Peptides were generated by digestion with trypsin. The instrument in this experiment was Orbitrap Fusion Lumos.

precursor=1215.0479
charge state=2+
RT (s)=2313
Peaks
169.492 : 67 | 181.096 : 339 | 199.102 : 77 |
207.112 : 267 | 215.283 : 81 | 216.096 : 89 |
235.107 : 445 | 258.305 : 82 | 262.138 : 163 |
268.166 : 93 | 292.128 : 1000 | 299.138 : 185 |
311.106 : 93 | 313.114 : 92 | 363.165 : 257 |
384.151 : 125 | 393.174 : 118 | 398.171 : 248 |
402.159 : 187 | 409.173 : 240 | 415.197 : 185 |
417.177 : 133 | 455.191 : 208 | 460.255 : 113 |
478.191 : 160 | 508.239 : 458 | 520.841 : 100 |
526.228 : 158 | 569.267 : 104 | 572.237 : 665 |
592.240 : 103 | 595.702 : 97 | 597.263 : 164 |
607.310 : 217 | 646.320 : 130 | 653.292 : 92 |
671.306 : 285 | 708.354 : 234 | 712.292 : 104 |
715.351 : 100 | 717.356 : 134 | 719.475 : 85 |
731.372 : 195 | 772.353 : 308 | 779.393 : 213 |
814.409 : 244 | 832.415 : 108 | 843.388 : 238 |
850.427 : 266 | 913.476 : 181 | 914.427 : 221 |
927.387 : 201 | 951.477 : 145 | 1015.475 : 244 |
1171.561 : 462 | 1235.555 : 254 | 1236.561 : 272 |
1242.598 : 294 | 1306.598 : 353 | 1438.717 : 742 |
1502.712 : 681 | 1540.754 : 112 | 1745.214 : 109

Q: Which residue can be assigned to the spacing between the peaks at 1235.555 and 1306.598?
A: The step is 71.043; alanine (A) has residue mass 71.037 and matches it.

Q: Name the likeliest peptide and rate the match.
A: AYYQADNTPVAGYTAATVYM(+15.99)DK
Probability: 99%
Could also be: nothing close

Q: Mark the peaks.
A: 292.128 (internal AGY); 1438.717 (y14-64); 1502.712 (y14); 572.237 (y4); 1171.561 (y11-64); 508.239 (y4-64); 235.107 (b2); 1306.598 (y12); 772.353 (y6); 1242.598 (y12-64); 671.306 (y5); 1236.561 (y11 iso1); 207.112 (a2); 850.427 (y8-64); 363.165 (internal YQA); 1235.555 (y11); 398.171 (b3); 1015.475 (y9); 409.173 (y3); 843.388 (y7); 708.354 (y6-64); 914.427 (y8); 607.310 (y5-64); 779.393 (y7-64); 455.191 (internal YYQ); 927.387 (b8); 402.159 (internal ADNT); 597.263 (b5); 262.138 (y2); 478.191 (internal YQAD); 526.228 (b4); 951.477 (y9-64); 393.174 (internal AGYT); 712.292 (b6); 569.267 (a5); 268.166 (internal PVA); 653.292 (y5-18)

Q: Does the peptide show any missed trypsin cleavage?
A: There are none.

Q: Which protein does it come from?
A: SusC-like TonB-dependent receptor (Fjoh_0736, A5FLZ8), residues 772 to 793.